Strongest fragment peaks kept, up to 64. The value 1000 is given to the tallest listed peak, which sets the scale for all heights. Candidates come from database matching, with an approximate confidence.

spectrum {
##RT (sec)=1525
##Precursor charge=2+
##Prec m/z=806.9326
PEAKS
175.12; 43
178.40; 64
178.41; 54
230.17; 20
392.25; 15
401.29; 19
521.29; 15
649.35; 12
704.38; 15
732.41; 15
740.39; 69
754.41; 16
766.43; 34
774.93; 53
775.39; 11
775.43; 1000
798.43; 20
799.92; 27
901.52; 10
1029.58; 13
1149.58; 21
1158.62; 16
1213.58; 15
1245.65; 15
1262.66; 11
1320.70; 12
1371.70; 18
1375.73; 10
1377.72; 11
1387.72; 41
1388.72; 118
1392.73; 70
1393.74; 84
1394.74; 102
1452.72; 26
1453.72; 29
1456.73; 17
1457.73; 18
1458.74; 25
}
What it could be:
#1 (tmtpro)-SEQSSM(ox)LELLR | probable
Modifications: a TMTpro tag on the N-terminus and oxidation on M6 | Chemical formula: C61[13C]7H118N16[15N]2O24S | Monoisotopic mass: 1611.8463 Da | Precursor mass error: +2.7 ppm | Explained intensity: 7% | Bond coverage: 5 of 10 | Species: Homo sapiens | Measured neutral mass: 1611.851 Da | Residues whose order the peaks leave open: S4-E8
Ion assignments: 774.93 -> precursor-CH4SO^2+, 175.12 -> y(1), 401.29 -> y(3), 521.29 -> b(2), 392.25 -> b(1), 649.35 -> b(3)

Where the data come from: Sample source (organism): Homo sapiens. The digesting enzyme was trypsin. Fragment spectra were generated by HCD and measured on Orbitrap Fusion Lumos.